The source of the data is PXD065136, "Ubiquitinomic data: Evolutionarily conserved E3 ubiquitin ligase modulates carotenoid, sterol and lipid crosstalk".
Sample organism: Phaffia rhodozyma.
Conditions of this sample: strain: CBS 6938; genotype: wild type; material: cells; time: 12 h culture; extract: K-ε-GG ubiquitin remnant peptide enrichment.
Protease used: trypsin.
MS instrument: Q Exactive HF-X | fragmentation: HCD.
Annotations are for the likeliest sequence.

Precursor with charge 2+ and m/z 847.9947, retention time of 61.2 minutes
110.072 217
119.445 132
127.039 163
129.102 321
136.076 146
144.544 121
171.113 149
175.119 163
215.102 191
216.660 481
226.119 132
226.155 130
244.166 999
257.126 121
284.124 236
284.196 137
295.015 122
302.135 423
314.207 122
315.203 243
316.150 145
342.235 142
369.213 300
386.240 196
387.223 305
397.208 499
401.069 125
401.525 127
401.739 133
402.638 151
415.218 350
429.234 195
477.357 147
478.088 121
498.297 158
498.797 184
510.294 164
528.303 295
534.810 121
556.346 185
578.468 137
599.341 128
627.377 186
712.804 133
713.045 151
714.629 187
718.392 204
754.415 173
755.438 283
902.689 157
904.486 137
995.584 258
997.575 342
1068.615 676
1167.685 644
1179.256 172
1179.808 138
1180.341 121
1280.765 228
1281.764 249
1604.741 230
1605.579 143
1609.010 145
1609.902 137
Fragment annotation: 244.166 y2 +PK, 315.203 y3 +A, 386.240 y4 +A, 556.346 y6 +GI, 755.438 y8 +QA, 997.575 y9 +K[GG], 1167.685 y11 +VA, 1280.765 y12 +I, 215.102 b2 +VD, 302.135 b3 +S, 415.218 b4 +I, 528.303 b5 +I, 627.377 b6 +V, 1068.615 b9 +AK[GG]Q, 534.810 b9^2+, 129.102 y1-H2O, 226.155 y2-H2O, 369.213 y4-NH3, 284.124 b3-H2O, 397.208 b4-H2O, 510.294 b5-H2O, 387.223 a4, 171.113 int VA, 257.126 int QAG, 284.196 int IVA, 314.207 int SII, 316.150 int DSI, 429.234 int DSII, 1281.764 y12 13C
Sequence: VDSIIVAK[GG]QAGIAAPK - very strong
Modified residues: a diglycine remnant of ubiquitin on K8
Formula: C75H131N21O23
Mass error: +1.3 ppm
Intensity explained: 60%
From protein: CCT-theta (A0A0F7SXH2)
Observed mass: 1693.975 Da
Order taken from the database: V1-D2, G11-I12, P15-K16